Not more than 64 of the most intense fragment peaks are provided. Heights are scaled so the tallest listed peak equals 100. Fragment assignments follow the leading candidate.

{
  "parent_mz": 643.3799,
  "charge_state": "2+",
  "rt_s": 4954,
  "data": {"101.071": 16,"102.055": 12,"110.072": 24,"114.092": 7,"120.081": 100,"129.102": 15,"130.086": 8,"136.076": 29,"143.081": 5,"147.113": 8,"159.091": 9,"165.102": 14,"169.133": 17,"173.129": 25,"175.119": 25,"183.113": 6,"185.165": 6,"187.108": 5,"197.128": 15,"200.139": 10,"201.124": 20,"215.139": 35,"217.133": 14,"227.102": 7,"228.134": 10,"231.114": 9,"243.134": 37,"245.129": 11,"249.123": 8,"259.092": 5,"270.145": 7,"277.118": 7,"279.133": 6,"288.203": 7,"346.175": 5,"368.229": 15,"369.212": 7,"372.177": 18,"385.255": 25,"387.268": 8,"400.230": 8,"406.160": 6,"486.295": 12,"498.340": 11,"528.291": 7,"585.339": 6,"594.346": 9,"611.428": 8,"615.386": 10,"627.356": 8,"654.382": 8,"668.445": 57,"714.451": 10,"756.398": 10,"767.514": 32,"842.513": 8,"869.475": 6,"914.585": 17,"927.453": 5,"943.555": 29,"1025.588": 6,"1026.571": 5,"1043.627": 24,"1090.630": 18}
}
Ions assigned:
y_1 +R: 175.12
y_2 +L: 288.20
y_3 +P: 385.26
y_4 +I: 498.34
y_5 +L: 611.43
y_6 +G: 668.45
y_7 +V: 767.51
y_8 +F: 914.59
y_9 +E: 1043.63
b_2 +LE: 243.13
b_3 +E: 372.18
y_3-NH3: 368.23
a_2: 215.14
int(EF-CO): 249.12
int(EE): 259.09
int(EF): 277.12
int(EEF): 406.16
immonium E: 102.06
immonium F: 120.08
What it could be:
#1 LEEFVGLIPLR 0.99
Molecular formula: C61H100N14O16
Monoisotopic mass: 1284.7442 Da
Mass error: +0.8 ppm
Cleavages seen: 9 of 10
Source protein: rRNA biogenesis protein RRP5 (Rrp5, Q9VC94)
Protein positions: 635-645
Species: Drosophila melanogaster
Observed mass: 1284.745 Da
Order taken from the database: L1-E2

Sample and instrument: Origin (species): Drosophila melanogaster. The peptides result from digestion with trypsin. Instrument: Q Exactive; fragmentation: HCD.